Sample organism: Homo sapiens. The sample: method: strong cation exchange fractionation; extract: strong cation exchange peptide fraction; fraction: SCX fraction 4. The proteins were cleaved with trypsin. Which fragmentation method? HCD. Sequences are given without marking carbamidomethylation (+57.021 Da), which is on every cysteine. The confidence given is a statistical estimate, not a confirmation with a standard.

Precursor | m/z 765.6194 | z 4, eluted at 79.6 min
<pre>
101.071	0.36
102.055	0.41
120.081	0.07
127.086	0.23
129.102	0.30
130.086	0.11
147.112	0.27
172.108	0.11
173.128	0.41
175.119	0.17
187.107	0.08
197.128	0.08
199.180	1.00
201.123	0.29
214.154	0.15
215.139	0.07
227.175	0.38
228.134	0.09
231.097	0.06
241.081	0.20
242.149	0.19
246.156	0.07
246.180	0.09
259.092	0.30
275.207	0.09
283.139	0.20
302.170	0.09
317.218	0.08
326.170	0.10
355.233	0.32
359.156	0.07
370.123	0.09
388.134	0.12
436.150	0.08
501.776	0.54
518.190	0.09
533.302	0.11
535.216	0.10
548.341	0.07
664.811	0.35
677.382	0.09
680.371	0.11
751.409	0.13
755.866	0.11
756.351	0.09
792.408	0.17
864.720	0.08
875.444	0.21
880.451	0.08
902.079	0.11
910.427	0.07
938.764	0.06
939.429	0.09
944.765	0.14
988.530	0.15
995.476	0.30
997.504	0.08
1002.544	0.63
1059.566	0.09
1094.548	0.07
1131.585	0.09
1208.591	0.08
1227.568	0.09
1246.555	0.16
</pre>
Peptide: LLQIIDRDGEEEEEEEEPLDESSVKK isolated at M+1
Estimated probability: 0.90
Next best: nothing close
Mods: none | Theoretical neutral mass: 3057.4514 Da | Explained intensity: 48% | Organism: Homo sapiens | Neutral mass: 3058.448 Da (M+1 peak)
Peak labels:
<pre>
101.071	0.36 "immonium Q"
102.055	0.41 "immonium E"
120.081	0.07 "?"
127.086	0.23 "?"
129.102	0.30 "y1-18"
130.086	0.11 "y1-17"
147.112	0.27 "y1"
172.108	0.11 "?"
173.128	0.41 "?"
175.119	0.17 "?"
187.107	0.08 "?"
197.128	0.08 "?"
199.180	1.00 "a2"
201.123	0.29 "?"
214.154	0.15 "?"
215.139	0.07 "?"
227.175	0.38 "b2"
228.134	0.09 "?"
231.097	0.06 "?"
241.081	0.20 "?"
242.149	0.19 "?"
246.156	0.07 "?"
246.180	0.09 "?"
259.092	0.30 "?"
275.207	0.09 "y2"
283.139	0.20 "?"
302.170	0.09 "?"
317.218	0.08 "?"
326.170	0.10 "internal-PLD"
355.233	0.32 "b3"
359.156	0.07 "?"
370.123	0.09 "internal-EEE-18"
388.134	0.12 "internal-EEE"
436.150	0.08 "?"
501.776	0.54 "y9(2+)"
518.190	0.09 "?"
533.302	0.11 "?"
535.216	0.10 "?"
548.341	0.07 "y5"
664.811	0.35 "?"
677.382	0.09 "y6"
680.371	0.11 "?"
751.409	0.13 "?"
755.866	0.11 "?"
756.351	0.09 "?"
792.408	0.17 "y7"
864.720	0.08 "?"
875.444	0.21 "?"
880.451	0.08 "?"
902.079	0.11 "y23(3+)"
910.427	0.07 "?"
938.764	0.06 "?"
939.429	0.09 "?"
944.765	0.14 "y24(3+)"
988.530	0.15 "?"
995.476	0.30 "?"
997.504	0.08 "?"
1002.544	0.63 "y9"
1059.566	0.09 "?"
1094.548	0.07 "?"
1131.585	0.09 "y10"
1208.591	0.08 "?"
1227.568	0.09 "?"
1246.555	0.16 "?"
</pre>